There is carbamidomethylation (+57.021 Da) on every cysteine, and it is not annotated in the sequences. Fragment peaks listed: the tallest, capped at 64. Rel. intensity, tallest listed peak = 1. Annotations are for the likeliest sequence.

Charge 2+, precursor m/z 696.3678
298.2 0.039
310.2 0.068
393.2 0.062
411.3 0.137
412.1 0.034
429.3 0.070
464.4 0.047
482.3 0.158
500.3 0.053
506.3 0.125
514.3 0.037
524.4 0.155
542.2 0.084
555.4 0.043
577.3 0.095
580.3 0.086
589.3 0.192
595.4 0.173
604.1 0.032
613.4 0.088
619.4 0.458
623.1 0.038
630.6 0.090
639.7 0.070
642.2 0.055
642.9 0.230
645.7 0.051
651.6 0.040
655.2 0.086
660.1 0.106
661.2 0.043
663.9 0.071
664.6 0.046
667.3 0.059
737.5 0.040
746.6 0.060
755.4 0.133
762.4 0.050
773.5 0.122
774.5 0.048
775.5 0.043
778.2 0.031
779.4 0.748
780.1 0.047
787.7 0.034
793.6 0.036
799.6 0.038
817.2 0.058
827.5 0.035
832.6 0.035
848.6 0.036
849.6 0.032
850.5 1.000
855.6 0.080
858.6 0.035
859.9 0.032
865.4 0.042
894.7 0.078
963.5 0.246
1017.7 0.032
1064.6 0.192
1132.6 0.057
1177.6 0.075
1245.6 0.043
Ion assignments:
b4-H2O: 411.3
b4-H2O M+1: 412.1
b4: 429.3
y8++: 482.3
b5-H2O: 524.4
b5: 542.2
y10++: 589.3
b6-H2O: 595.4
b6: 613.4
y5: 619.4
b7-H2O: 755.4
y6-NH3: 762.4
b7: 773.5
b7 M+1: 774.5
y6: 779.4
y7: 850.5
y8: 963.5
y9: 1064.6
b10: 1132.6
y10: 1177.6
b11: 1245.6
Shortlist:
#1 ITLTLACPM[Oxidation]DLK: 0.99
Molecular formula: C60H106N14O19S2; Theoretical neutral mass: 1390.7200 Da; Share of listed intensity explained: 63%; Cleavages seen: 8 of 11; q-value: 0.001; Order not fixed by the main ion series: I1-T2, P8-D10

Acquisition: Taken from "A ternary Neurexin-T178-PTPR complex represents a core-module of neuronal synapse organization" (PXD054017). The study covers Mus musculus and Rattus norvegicus. Sample details: material: brain membrane fraction; genotype: HA-NLGN1 knock-in; treatment: affinity purification with anti-HA-NLGN1; method: Orbitrap Elite, CID top10. The enzyme used for digestion was trypsin. Expect fragment mass errors of up to 0.5 m/z.